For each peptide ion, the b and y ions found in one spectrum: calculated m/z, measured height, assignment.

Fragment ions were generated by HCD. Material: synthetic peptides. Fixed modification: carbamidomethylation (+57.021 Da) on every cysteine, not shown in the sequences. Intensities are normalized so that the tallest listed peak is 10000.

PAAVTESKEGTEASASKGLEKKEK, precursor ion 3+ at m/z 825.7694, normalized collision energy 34
[
147.113, 1289 "y1"
169.097, 5938 "b2"
240.134, 10000 "b3"
276.155, 1306 "y2"
339.203, 2527 "b4"
404.250, 1472 "y3"
532.345, 905 "y4"
569.293, 837 "b6"
638.367, 791 "y12++"
661.388, 895 "y5"
781.923, 779 "y15++"
831.493, 2225 "y7"
846.444, 1924 "y16++"
910.492, 1216 "y17++"
954.008, 2382 "y18++"
959.588, 1119 "y8"
1018.529, 1677 "y19++"
1046.620, 1486 "y9"
1069.053, 6709 "y20++"
1117.658, 1116 "y10"
1118.587, 2529 "y21++"
1154.106, 2371 "y22++"
1189.624, 948 "y23++"
]

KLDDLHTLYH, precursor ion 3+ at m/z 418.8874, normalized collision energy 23
[
156.077, 4939 "y1"
267.140, 190 "y4++"
319.140, 1304 "y2"
335.669, 2449 "y5++"
357.213, 442 "b3"
361.695, 1655 "b6++"
392.211, 10000 "y6++"
412.219, 1148 "b7++"
432.224, 930 "y3"
449.725, 931 "y7++"
468.761, 632 "b8++"
472.240, 4854 "b4"
507.238, 4824 "y8++"
533.272, 4712 "y4"
550.293, 838 "b9++"
563.780, 9414 "y9++"
585.324, 1641 "b5"
670.331, 895 "y5"
722.383, 185 "b6"
898.442, 240 "y7"
]

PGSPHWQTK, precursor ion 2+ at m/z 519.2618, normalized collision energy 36
[
147.113, 10000 "y1"
155.081, 9761 "b2"
242.114, 6748 "b3"
248.160, 4695 "y2"
350.182, 3755 "y5++"
376.219, 1125 "y3"
398.709, 4221 "y6++"
476.225, 1788 "b5"
562.298, 9048 "y4"
662.305, 1604 "b6"
699.357, 4619 "y5"
790.363, 1526 "b7"
796.410, 8320 "y6"
883.442, 1451 "y7"
940.464, 6235 "y8"
]

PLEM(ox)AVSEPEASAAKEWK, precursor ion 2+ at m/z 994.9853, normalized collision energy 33
[
147.113, 170 "y1"
211.144, 2783 "b2"
333.192, 2211 "y2"
340.187, 4336 "b3"
462.235, 1060 "y3"
487.222, 3564 "b4"
558.259, 6172 "b5"
590.330, 2062 "y4"
657.328, 3914 "b6"
661.367, 1699 "y5"
732.404, 811 "y6"
744.360, 753 "b7"
819.436, 1388 "y7"
825.396, 230 "y15++"
828.893, 1133 "b16++"
873.402, 1689 "b8"
889.917, 268 "y16++"
890.473, 1682 "y8"
970.455, 1307 "b9"
1019.516, 353 "y9"
1116.568, 10000 "y10"
1245.611, 1478 "y11"
1332.643, 7314 "y12"
1431.711, 2024 "y13"
1502.749, 1158 "y14"
]

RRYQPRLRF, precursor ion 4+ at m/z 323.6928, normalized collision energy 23
[
157.108, 49 "b2++"
166.086, 20 "y1"
238.640, 21 "b3++"
286.500, 91 "b6+++"
302.669, 140 "b4++"
322.187, 78 "y2"
324.195, 10000 "b7+++"
344.716, 230 "y5++"
351.196, 53 "b5++"
379.221, 40 "y8+++"
408.746, 79 "y6++"
435.271, 124 "y3"
476.273, 27 "b3"
490.277, 83 "y7++"
]